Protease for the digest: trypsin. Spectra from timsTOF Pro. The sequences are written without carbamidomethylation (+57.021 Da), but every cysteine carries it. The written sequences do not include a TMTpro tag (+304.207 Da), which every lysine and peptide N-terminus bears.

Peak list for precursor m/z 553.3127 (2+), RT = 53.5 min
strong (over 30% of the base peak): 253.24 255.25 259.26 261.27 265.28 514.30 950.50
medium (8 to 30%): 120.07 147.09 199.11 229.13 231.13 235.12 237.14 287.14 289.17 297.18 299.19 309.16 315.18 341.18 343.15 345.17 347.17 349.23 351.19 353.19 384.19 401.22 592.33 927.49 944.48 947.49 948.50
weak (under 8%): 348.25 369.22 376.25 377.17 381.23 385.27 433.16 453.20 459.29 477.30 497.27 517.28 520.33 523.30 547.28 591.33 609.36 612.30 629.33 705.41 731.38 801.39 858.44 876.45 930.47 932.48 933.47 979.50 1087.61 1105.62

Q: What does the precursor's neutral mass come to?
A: The value is 1104.611 Da, the product of (m/z − 1.00728) and 2.

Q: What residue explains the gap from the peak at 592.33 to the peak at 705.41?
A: The spacing comes out at 113.08. That corresponds to leucine or isoleucine (L/I), residue mass 113.08.

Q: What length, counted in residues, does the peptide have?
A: Number of residues: 7.

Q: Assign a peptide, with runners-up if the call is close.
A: ATDLPER
Posterior probability: 90%

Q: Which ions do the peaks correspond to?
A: y4 at 514.30, b3 at 592.33, y3-NH3 at 384.19, y3 at 401.22, y2-NH3 at 287.14, precursor at 1105.62, y4-NH3 at 497.27, b4 at 705.41, b2 at 477.30, y5 at 629.33, y5-NH3 at 612.30, b1 at 376.25, b2-H2O at 459.29, a1 at 348.25

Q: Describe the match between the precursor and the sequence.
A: Error +0.8 ppm vs. calculated m/z 553.3123.

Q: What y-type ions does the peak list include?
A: y3, y4 and y5.

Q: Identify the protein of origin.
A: Transcription elongation factor SPT6 (Supt6h, G3IGH6), residues 290 to 296.

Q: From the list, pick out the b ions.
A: b1, b2, b3 and b4.